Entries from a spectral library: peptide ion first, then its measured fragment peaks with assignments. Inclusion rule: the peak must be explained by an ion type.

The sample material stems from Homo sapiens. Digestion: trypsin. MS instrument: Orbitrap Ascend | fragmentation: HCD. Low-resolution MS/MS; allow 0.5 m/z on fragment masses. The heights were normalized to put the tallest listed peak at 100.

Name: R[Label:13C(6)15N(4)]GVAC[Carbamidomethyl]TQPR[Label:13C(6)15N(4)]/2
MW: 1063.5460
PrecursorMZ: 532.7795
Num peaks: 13
167.06 7 y1-H2O
264.25 21 y2-H2O
282.32 8 y2
394.12 4 b4
523.78 100 p-H2O 2+
554.20 8 b5
655.30 9 b6
742.42 7 y6
755.32 12 a7
765.35 8 b7-H2O
783.35 30 b7
841.44 6 y7
898.45 29 y8
ID confidence: 99%

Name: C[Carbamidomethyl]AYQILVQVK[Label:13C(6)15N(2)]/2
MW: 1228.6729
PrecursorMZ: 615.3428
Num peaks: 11
136.06 100 Imm-Y
204.03 100 a2
232.00 51 b2
382.18 44 y3
395.16 70 b3
481.26 46 y4
594.44 53 y5
606.27 38 p-H2O 2+
707.48 76 y6
835.57 53 y7
998.58 70 y8
ID confidence: 99%

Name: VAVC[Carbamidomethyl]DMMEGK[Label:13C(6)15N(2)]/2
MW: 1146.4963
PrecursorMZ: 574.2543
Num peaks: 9
137.09 16 y1-H2O
143.12 20 a2
155.17 16 y1
171.08 14 b2
212.13 100 y2
718.42 21 y6
878.40 31 y7
977.46 24 y8
1048.48 13 y9
ID confidence: 99%

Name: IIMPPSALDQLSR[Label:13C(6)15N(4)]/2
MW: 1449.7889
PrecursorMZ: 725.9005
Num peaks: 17
185.06 6 y1
199.21 24 a2
227.18 15 b2
498.71 22 y9 2+
513.30 12 y4
547.27 100 y10 2+
612.85 7 y11 2+
622.29 5 b6-NH3
628.51 5 y5
710.45 5 b7
716.96 7 p-H2O 2+
741.48 10 y6
812.45 9 y7
899.51 14 y8
996.53 44 y9
1093.61 61 y10
1224.63 17 y11
ID confidence: 99%

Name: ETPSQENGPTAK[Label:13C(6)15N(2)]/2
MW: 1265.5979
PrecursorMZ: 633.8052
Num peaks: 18
137.16 5 y1-H2O
155.11 4 y1
203.11 9 a2
226.12 10 y2
424.21 10 y4
481.13 11 y5
509.86 16 y10-H2O 2+
518.72 100 y10 2+
578.21 5 y6-NH3
595.33 15 y6
724.45 19 y7
835.39 10 y8-NH3
852.46 16 y8
921.52 7 y9-H2O
939.46 29 y9
1023.51 5 b10-H2O
1036.56 39 y10
1037.72 4 y10 iso1
ID confidence: 99%